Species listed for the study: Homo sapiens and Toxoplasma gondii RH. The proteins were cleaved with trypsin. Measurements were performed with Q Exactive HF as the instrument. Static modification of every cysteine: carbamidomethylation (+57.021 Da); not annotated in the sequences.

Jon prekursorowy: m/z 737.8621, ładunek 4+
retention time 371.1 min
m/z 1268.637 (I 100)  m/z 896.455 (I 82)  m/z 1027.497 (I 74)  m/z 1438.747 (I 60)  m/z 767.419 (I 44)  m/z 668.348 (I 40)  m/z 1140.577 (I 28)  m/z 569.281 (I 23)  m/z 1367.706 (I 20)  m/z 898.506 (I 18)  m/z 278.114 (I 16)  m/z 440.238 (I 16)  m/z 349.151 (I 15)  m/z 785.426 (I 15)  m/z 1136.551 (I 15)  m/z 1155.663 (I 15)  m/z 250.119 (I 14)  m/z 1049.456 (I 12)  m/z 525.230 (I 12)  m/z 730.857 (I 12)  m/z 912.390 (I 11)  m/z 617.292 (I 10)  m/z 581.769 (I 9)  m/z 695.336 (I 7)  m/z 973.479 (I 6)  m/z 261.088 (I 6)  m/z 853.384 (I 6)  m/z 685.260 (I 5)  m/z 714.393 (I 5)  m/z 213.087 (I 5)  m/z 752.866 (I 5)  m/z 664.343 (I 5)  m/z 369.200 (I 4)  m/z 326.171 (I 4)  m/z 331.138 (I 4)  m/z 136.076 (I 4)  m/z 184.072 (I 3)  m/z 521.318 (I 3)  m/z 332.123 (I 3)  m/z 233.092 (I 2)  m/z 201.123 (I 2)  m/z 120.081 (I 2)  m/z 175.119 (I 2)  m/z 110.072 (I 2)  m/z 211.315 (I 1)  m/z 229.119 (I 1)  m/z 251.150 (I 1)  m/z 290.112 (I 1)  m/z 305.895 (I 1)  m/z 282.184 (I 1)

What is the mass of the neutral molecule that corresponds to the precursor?
A neutral mass of 2947.419 Da follows from (m/z − 1.00728) × 4.

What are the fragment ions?
  175.119 y1 +R
  369.200 y3 +GH
  440.238 y4 +A
  569.281 y5 +E
  668.348 y6 +V
  767.419 y7 +V
  896.455 y8 +E
  1027.497 y9 +M
  1140.577 y10 +L
  1268.637 y12 +GA
  1367.706 y13 +V
  1438.747 y14 +A
  278.114 b2 +NY
  349.151 b3 +A
  261.088 b2-NH3
  331.138 b3-H2O
  332.123 b3-NH3
  250.119 a2
  201.123 int DL-CO
  213.087 int PD
  229.119 int DL
  251.150 int HL
  326.171 int PDL
  110.072 H immonium
  136.076 Y immonium

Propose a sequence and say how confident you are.
NYAPDLDEDGAVHLAVGALMEVVEAGHR
Assignment confidence: secure

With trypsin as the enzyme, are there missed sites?
No missed sites.

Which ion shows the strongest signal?
mz=1268.637; ion=y12; description=the last 12 residues (GALMEVVEAGHR), charge 1+